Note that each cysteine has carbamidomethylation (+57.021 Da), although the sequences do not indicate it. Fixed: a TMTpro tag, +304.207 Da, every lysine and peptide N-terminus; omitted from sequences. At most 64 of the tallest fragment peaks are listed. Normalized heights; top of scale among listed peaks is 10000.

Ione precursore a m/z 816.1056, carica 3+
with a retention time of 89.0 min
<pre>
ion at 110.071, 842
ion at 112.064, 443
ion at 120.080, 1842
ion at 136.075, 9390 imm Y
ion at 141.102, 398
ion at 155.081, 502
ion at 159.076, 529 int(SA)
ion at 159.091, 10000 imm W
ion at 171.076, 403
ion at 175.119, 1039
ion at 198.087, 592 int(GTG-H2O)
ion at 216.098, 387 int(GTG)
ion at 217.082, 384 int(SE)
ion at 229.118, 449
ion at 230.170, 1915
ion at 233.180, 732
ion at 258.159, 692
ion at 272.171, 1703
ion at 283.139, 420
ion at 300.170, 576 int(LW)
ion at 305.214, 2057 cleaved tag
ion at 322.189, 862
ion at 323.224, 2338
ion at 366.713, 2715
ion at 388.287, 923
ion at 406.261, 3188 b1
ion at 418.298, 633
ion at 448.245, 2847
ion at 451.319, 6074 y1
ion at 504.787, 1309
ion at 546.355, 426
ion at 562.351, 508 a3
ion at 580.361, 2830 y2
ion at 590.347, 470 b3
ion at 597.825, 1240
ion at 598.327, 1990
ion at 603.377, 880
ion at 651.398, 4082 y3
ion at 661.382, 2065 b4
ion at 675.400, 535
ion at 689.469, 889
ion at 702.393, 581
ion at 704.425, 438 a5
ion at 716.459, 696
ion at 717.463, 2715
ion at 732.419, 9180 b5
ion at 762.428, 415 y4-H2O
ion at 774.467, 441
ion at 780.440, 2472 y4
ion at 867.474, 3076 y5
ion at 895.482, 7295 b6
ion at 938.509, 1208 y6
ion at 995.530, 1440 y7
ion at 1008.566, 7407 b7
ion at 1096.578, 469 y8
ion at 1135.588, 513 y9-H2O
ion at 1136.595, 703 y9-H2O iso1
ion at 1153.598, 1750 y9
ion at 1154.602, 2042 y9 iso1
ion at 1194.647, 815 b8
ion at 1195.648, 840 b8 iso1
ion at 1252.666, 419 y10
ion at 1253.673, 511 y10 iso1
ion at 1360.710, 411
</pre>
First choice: TPSAAYLWVGTGASEAEK
Reliability: 0.99
Runners-up: nothing close
Modifications: only the fixed ones
Calculated monoisotopic mass: 2445.3037 Da
Source protein: Gelsolin (GSN, P06396)
Position in protein: 598-615
Order not shown by the fragments: P2-S3

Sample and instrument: Taxon: Homo sapiens. Proteolysis: trypsin. MS/MS on Orbitrap Exploris 480, fragmentation by HCD.